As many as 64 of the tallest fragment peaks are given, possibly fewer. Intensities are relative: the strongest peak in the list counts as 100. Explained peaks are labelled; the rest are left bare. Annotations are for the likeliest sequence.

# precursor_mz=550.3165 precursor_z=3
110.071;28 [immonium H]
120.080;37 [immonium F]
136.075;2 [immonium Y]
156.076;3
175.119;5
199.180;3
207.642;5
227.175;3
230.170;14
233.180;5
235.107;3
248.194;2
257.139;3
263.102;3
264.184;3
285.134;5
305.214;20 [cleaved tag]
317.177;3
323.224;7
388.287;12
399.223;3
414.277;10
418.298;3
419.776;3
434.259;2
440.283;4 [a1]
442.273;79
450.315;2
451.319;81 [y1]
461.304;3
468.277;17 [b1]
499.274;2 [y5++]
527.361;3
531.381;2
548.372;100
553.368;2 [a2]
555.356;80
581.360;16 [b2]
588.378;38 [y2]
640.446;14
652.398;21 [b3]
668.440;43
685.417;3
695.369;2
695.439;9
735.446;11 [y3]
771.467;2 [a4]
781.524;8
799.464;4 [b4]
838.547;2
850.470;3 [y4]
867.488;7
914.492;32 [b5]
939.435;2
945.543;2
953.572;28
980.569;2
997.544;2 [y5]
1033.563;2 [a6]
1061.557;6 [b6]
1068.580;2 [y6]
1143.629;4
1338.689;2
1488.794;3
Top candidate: (tmtpro)-YIAFDFHK(tmtpro) [99%]
Mods: a TMTpro tag on the N-terminus and a TMTpro tag on K8
Calculated mass: 1647.9270 Da
Cleavages seen: 7 of 7
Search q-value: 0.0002
Protein match: Phosphatidylinositol-3-phosphatase SAC1 (Sacm1l, Q9EP69)
Position in protein: 335-342
Organism: Mus musculus
Order not shown by the fragments: none

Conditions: Organism of origin: Mus musculus. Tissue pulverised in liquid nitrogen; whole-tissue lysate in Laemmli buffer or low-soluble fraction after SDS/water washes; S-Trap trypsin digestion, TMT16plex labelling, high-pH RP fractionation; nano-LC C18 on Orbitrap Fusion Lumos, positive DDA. Recorded for this sample: strain: C57BL/6J; genotype: wild type; mixed in run: ages 6, 15, 24 and 30 months. The sample was digested using trypsin. The measurements were made on Orbitrap Fusion Lumos.